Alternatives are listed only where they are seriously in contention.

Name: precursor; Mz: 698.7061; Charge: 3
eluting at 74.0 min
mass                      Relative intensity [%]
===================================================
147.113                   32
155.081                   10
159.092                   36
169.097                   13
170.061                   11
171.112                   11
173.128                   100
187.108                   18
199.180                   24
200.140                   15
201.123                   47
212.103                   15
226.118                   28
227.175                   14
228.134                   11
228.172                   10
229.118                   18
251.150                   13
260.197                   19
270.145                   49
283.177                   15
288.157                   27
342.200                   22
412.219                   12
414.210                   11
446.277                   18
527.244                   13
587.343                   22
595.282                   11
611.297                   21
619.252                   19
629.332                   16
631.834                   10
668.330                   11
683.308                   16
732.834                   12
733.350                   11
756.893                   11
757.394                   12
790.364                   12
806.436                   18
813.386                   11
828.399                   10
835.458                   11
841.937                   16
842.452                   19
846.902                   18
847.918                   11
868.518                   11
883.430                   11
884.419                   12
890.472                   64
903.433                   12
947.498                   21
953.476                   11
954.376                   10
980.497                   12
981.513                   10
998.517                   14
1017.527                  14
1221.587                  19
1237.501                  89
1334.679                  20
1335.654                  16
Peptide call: SLNPAVYRNVEYEIWLK (99%)
Molecular formula: C98H148N24O27 | Monoisotopic mass: 2093.0946 Da | Matched intensity: 34% | Cleavages seen: 9 of 16 | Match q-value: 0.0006 | Taxon: Mus musculus | Measured neutral mass: 2093.096 Da | Order not fixed by the main ion series: S1-L2, Y7-V10, E11-I14
Peaks accounted for: 147.113 = y1, 260.197 = y2, 446.277 = y3, 980.497 = y7, 756.893 = y11++, 806.436 = y12++, 841.937 = y13++, 890.472 = y14++, 947.498 = y15++, 201.123 = b2, 412.219 = b4, 998.517 = b9-NH3, 173.128 = a2, 159.092 = imm(W), 757.394 = y11++ isotope

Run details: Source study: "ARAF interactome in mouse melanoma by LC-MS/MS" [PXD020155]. Biological source: Mus musculus. Conditions of this sample: strain: NRAS-mutated mouse melanoma cells; material: cultured melanoma cells; medium: HAM F-12 with 10% fetal bovine serum; extract: anti-ARAF immunoprecipitation, on-bead tryptic digest. The proteins were cleaved with trypsin. The instrument was Q Exactive HF-X, and the fragmentation method was HCD.